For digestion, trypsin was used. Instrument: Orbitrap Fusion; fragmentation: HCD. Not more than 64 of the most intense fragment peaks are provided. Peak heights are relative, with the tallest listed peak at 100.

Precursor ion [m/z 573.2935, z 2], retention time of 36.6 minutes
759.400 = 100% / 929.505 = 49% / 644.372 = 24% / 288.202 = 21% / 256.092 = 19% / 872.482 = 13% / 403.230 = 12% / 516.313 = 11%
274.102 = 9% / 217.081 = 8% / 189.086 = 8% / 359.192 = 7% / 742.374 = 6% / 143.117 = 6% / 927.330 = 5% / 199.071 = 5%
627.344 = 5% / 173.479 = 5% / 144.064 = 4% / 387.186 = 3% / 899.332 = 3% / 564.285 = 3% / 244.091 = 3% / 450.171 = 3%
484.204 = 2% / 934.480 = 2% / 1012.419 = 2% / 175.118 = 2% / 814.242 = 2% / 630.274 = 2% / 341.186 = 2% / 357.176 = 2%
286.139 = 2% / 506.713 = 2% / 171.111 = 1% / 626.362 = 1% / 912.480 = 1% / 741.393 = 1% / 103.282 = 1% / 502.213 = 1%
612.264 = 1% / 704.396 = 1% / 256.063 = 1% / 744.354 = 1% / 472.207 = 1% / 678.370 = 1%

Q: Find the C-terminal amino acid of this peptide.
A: R, that is, arginine.

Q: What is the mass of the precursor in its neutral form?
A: 1144.572 Da, i.e. (m/z − 1.00728) × 2.

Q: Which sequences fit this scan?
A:
1. DTGIDQIDLR - 0.99

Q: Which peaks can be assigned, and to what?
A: 143.117 is int(GI-28); 171.111 is int(GI); 175.118 is y1; 189.086 is a2; 199.071 is b2-18; 217.081 is b2; 244.091 is int(DQ); 256.092 is b3-18; 274.102 is b3; 286.139 is int(GID); 288.202 is y2; 357.176 is int(IDQ); 359.192 is a4; 387.186 is b4; 403.230 is y3; 484.204 is b5-18; 502.213 is b5; 516.313 is y4; 564.285 is prec-18^2+; 612.264 is b6-18; 626.362 is y5-18; 627.344 is y5-17; 630.274 is b6; 644.372 is y5; 741.393 is y6-18; 742.374 is y6-17; 759.400 is y6; 872.482 is y7; 912.480 is y8-17; 929.505 is y8

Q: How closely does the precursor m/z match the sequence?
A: A theoretical m/z of 573.2935 puts the error at 0.0 ppm.

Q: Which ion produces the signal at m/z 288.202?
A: m/z 288.202 represents y2, namely the last 2 residues (LR), charge 1+.